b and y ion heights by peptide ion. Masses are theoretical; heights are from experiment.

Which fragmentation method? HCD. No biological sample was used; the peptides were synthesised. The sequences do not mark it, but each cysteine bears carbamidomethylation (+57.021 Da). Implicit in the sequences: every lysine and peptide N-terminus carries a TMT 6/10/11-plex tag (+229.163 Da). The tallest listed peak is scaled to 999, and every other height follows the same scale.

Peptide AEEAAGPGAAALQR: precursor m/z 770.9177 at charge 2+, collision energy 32
peak_mz:175.119; I:899; assignment:y1 / peak_mz:301.207; I:659; assignment:b1
peak_mz:303.178; I:130; assignment:y2 / peak_mz:392.227; I:20; assignment:y8++
peak_mz:416.262; I:110; assignment:y3 / peak_mz:420.738; I:10; assignment:y9++
peak_mz:430.250; I:789; assignment:b2 / peak_mz:487.299; I:130; assignment:y4
peak_mz:558.336; I:120; assignment:y5 / peak_mz:559.292; I:999; assignment:b3
peak_mz:629.373; I:80; assignment:y6 / peak_mz:630.330; I:869; assignment:b4
peak_mz:686.394; I:70; assignment:y7 / peak_mz:701.367; I:999; assignment:b5
peak_mz:758.388; I:889; assignment:b6 / peak_mz:783.447; I:549; assignment:y8
peak_mz:840.469; I:899; assignment:y9 / peak_mz:855.441; I:30; assignment:b7
peak_mz:911.506; I:669; assignment:y10 / peak_mz:982.543; I:829; assignment:y11
peak_mz:983.500; I:509; assignment:b9 / peak_mz:1054.537; I:350; assignment:b10
peak_mz:1111.585; I:529; assignment:y12 / peak_mz:1125.574; I:410; assignment:b11
peak_mz:1238.658; I:220; assignment:b12 / peak_mz:1240.628; I:500; assignment:y13
peak_mz:1366.716; I:280; assignment:b13

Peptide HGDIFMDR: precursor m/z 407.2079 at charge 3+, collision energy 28
peak_mz:175.119; I:300; assignment:y1 / peak_mz:184.118; I:200; assignment:b1++
peak_mz:212.629; I:70; assignment:b2++ / peak_mz:270.142; I:739; assignment:b3++
peak_mz:284.631; I:50; assignment:y4++ / peak_mz:290.146; I:160; assignment:y2
peak_mz:326.684; I:50; assignment:b4++ / peak_mz:367.229; I:100; assignment:b1
peak_mz:400.219; I:10; assignment:b5++ / peak_mz:421.186; I:569; assignment:y3
peak_mz:424.251; I:50; assignment:b2 / peak_mz:539.278; I:999; assignment:b3
peak_mz:568.255; I:579; assignment:y4 / peak_mz:652.362; I:210; assignment:b4
peak_mz:681.339; I:70; assignment:y5 / peak_mz:796.366; I:10; assignment:y6
peak_mz:799.430; I:10; assignment:b5

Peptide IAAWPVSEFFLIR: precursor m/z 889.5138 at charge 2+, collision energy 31
peak_mz:175.119; I:230; assignment:y1 / peak_mz:288.203; I:20; assignment:y2
peak_mz:343.254; I:549; assignment:b1 / peak_mz:401.287; I:30; assignment:y3
peak_mz:414.291; I:460; assignment:b2 / peak_mz:485.328; I:839; assignment:b3
peak_mz:548.355; I:30; assignment:y4 / peak_mz:554.313; I:10; assignment:y9++
peak_mz:647.353; I:10; assignment:y10++ / peak_mz:671.408; I:679; assignment:b4
peak_mz:695.424; I:170; assignment:y5 / peak_mz:768.461; I:20; assignment:b5
peak_mz:824.466; I:20; assignment:y6 / peak_mz:867.529; I:100; assignment:b6
peak_mz:911.499; I:70; assignment:y7 / peak_mz:954.561; I:30; assignment:b7
peak_mz:1010.567; I:40; assignment:y8 / peak_mz:1083.604; I:120; assignment:b8
peak_mz:1107.620; I:999; assignment:y9 / peak_mz:1230.672; I:60; assignment:b9
peak_mz:1293.699; I:310; assignment:y10 / peak_mz:1364.736; I:260; assignment:y11
peak_mz:1377.740; I:60; assignment:b10 / peak_mz:1435.773; I:480; assignment:y12
peak_mz:1490.824; I:50; assignment:b11 / peak_mz:1603.909; I:50; assignment:b12

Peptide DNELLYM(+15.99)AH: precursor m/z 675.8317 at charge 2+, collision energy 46
peak_mz:156.077; I:999; assignment:y1 / peak_mz:227.114; I:170; assignment:y2
peak_mz:345.197; I:150; assignment:b1 / peak_mz:374.149; I:10; assignment:y3
peak_mz:459.240; I:110; assignment:b2 / peak_mz:588.283; I:549; assignment:b3
peak_mz:701.367; I:350; assignment:b4 / peak_mz:814.451; I:180; assignment:b5
peak_mz:977.514; I:30; assignment:b6

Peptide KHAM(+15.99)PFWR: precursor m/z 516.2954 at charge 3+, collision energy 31
peak_mz:175.119; I:999; assignment:y1 / peak_mz:294.218; I:539; assignment:b1++
peak_mz:303.163; I:40; assignment:y4++ / peak_mz:361.198; I:60; assignment:y2
peak_mz:362.747; I:659; assignment:b2++ / peak_mz:398.266; I:959; assignment:b3++
peak_mz:471.783; I:669; assignment:b4++ / peak_mz:480.729; I:130; assignment:y7++
peak_mz:508.267; I:30; assignment:y3 / peak_mz:587.428; I:190; assignment:b1
peak_mz:593.844; I:549; assignment:b6++ / peak_mz:605.319; I:609; assignment:y4
peak_mz:686.884; I:300; assignment:b7++ / peak_mz:752.355; I:120; assignment:y5
peak_mz:823.392; I:160; assignment:y6 / peak_mz:960.451; I:120; assignment:y7

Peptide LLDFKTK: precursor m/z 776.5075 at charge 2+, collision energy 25
peak_mz:343.254; I:260; assignment:b1 / peak_mz:376.276; I:120; assignment:y1
peak_mz:456.338; I:220; assignment:b2 / peak_mz:477.323; I:140; assignment:y2
peak_mz:491.328; I:999; assignment:y4++ / peak_mz:548.842; I:80; assignment:y5++
peak_mz:571.365; I:959; assignment:b3 / peak_mz:588.873; I:50; assignment:b6++
peak_mz:605.384; I:110; assignment:y6++ / peak_mz:718.434; I:80; assignment:b4
peak_mz:834.581; I:100; assignment:y3 / peak_mz:981.650; I:839; assignment:y4
peak_mz:1075.692; I:80; assignment:b5 / peak_mz:1096.677; I:210; assignment:y5
peak_mz:1176.739; I:90; assignment:b6 / peak_mz:1209.761; I:230; assignment:y6

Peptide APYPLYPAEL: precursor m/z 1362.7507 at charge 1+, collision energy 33
peak_mz:301.207; I:709; assignment:b1 / peak_mz:398.260; I:170; assignment:b2
peak_mz:429.234; I:390; assignment:y4 / peak_mz:561.323; I:979; assignment:b3
peak_mz:592.298; I:180; assignment:y5 / peak_mz:658.376; I:100; assignment:b4
peak_mz:771.460; I:999; assignment:b5 / peak_mz:802.435; I:170; assignment:y7
peak_mz:934.524; I:889; assignment:b6 / peak_mz:1031.576; I:20; assignment:b7
peak_mz:1062.551; I:70; assignment:y9 / peak_mz:1102.613; I:50; assignment:b8
peak_mz:1231.656; I:140; assignment:b9

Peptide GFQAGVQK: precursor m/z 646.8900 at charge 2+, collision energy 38
peak_mz:287.192; I:569; assignment:b1 / peak_mz:376.276; I:979; assignment:y1
peak_mz:434.260; I:599; assignment:b2 / peak_mz:504.334; I:869; assignment:y2
peak_mz:562.319; I:999; assignment:b3 / peak_mz:603.403; I:220; assignment:y3
peak_mz:633.356; I:529; assignment:b4 / peak_mz:660.424; I:739; assignment:y4
peak_mz:690.377; I:599; assignment:b5 / peak_mz:731.461; I:599; assignment:y5
peak_mz:789.446; I:539; assignment:b6 / peak_mz:859.520; I:270; assignment:y6
peak_mz:917.504; I:330; assignment:b7 / peak_mz:1006.588; I:140; assignment:y7

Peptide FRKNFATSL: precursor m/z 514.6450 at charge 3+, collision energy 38
peak_mz:132.102; I:722; assignment:y1 / peak_mz:219.134; I:999; assignment:y2
peak_mz:267.173; I:61; assignment:b2++ / peak_mz:320.182; I:77; assignment:y3
peak_mz:377.239; I:61; assignment:b1 / peak_mz:445.802; I:61; assignment:b3++
peak_mz:502.824; I:123; assignment:b4++ / peak_mz:505.298; I:31; assignment:y7++
peak_mz:576.358; I:261; assignment:b5++ / peak_mz:583.348; I:61; assignment:y8++
peak_mz:611.877; I:338; assignment:b6++ / peak_mz:662.401; I:261; assignment:b7++
peak_mz:705.917; I:108; assignment:b8++ / peak_mz:1009.588; I:15; assignment:y7

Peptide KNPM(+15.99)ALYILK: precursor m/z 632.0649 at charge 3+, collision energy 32
peak_mz:294.218; I:71; assignment:b1++ / peak_mz:351.239; I:375; assignment:b2++
peak_mz:376.276; I:624; assignment:y1 / peak_mz:399.766; I:89; assignment:b3++
peak_mz:473.283; I:375; assignment:b4++ / peak_mz:489.360; I:963; assignment:y2
peak_mz:508.802; I:660; assignment:b5++ / peak_mz:565.344; I:945; assignment:b6++
peak_mz:597.362; I:107; assignment:y8++ / peak_mz:602.444; I:785; assignment:y3
peak_mz:646.875; I:892; assignment:b7++ / peak_mz:701.471; I:214; assignment:b2
peak_mz:703.418; I:446; assignment:b8++ / peak_mz:759.960; I:125; assignment:b9++
peak_mz:765.507; I:999; assignment:y4 / peak_mz:878.591; I:357; assignment:y5
peak_mz:945.559; I:18; assignment:b4 / peak_mz:949.628; I:285; assignment:y6
peak_mz:1016.596; I:36; assignment:b5 / peak_mz:1193.717; I:54; assignment:y8
peak_mz:1292.744; I:18; assignment:b7 / peak_mz:1307.760; I:18; assignment:y9
peak_mz:1405.828; I:18; assignment:b8

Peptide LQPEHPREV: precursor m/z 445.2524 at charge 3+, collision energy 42
peak_mz:250.645; I:20; assignment:y4++ / peak_mz:319.174; I:20; assignment:y5++
peak_mz:343.254; I:729; assignment:b1 / peak_mz:403.230; I:100; assignment:y3
peak_mz:417.737; I:20; assignment:b5++ / peak_mz:471.313; I:999; assignment:b2
peak_mz:500.283; I:859; assignment:y4 / peak_mz:568.366; I:30; assignment:b3
peak_mz:637.342; I:190; assignment:y5 / peak_mz:697.408; I:160; assignment:b4
peak_mz:766.384; I:40; assignment:y6 / peak_mz:863.437; I:80; assignment:y7